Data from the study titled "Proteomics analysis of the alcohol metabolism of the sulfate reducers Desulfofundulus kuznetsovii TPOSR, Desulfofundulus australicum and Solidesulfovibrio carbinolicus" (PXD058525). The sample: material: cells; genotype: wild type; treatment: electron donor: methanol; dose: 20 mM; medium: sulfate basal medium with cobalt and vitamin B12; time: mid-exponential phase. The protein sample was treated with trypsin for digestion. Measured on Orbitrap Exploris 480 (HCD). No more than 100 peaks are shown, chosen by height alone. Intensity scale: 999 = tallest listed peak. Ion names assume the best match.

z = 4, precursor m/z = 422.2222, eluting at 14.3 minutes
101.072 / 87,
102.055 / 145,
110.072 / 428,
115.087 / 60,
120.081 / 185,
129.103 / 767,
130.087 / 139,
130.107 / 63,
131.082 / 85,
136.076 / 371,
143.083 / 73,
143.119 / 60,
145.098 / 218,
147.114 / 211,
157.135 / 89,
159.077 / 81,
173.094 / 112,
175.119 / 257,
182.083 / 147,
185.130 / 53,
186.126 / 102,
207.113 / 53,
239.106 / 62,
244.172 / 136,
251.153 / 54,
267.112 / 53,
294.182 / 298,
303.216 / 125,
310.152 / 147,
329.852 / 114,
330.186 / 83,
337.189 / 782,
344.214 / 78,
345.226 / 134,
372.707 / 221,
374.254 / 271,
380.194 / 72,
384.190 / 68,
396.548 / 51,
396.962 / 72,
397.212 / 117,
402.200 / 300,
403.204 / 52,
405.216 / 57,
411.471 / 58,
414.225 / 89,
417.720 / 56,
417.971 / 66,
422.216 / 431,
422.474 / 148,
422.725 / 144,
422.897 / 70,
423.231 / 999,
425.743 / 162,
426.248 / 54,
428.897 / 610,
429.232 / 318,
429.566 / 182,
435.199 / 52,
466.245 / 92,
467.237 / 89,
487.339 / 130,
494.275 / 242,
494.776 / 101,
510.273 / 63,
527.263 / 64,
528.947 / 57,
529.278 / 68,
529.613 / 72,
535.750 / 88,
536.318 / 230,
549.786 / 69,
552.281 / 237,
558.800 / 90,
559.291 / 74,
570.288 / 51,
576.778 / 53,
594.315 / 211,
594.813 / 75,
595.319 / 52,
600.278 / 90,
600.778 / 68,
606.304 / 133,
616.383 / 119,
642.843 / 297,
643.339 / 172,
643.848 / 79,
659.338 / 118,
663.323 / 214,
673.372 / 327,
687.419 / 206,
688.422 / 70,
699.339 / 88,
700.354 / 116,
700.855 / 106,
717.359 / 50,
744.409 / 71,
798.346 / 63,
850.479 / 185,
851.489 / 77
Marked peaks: y11(3+) (428.897), immonium H (110.072), immonium Y (136.076), y11(3+) isotope (429.232), b4 (402.200), y11(2+) (642.843), y3 (374.254), y1 (175.119), y8(2+) (494.275), b6-H2O (552.281), y10(2+) (594.315), y6 (687.419), y7 (850.479), y11(3+) 2nd isotope (429.566), y11(2+) isotope (643.339), y7(2+) (425.743), immonium E (102.055), y4(2+) (244.172), y4 (487.339), y2 (303.216), y5 (616.383), y14(4+) isotope (397.212), y12(2+) (700.354), y8(3+) (329.852), y12(2+) isotope (700.855), int GK (186.126), y8(2+) isotope (494.776), b11(2+) (600.278), y9(2+) (558.800), int LA-CO (157.135), y12(3+) (467.237), b7 (699.339), b10(2+) (535.750), a2 (131.082), y8(3+) isotope (330.186), b2 (159.077), y6(2+) (344.214), y7 isotope (851.489), y10(2+) isotope (594.813), y14(3+) 2nd isotope (529.613), y14(4+) (396.962), y6 isotope (688.422), y9-H2O(2+) (549.786), b4-H2O (384.190), y14(3+) isotope (529.278), b11(2+) isotope (600.778), p-NH3(4+) (417.971), y14(3+) (528.947), p-H2O(4+) (417.720), y7(2+) isotope (426.248), int LA (185.130), int EH (267.112), int PAEH (435.199), y10(2+) 2nd isotope (595.319), b4 isotope (403.204), b6 (570.288), y10(3+) (396.548)
Proposed peptide: TGKDPAEHYAELAKR, almost certain
Modifications: none; Share of listed intensity explained: 51%; Protein: Phosphoglucomutase, alpha-D-glucose phosphate-specific (C3Y92_11715, A0A4P6HP44); Residues: 427-441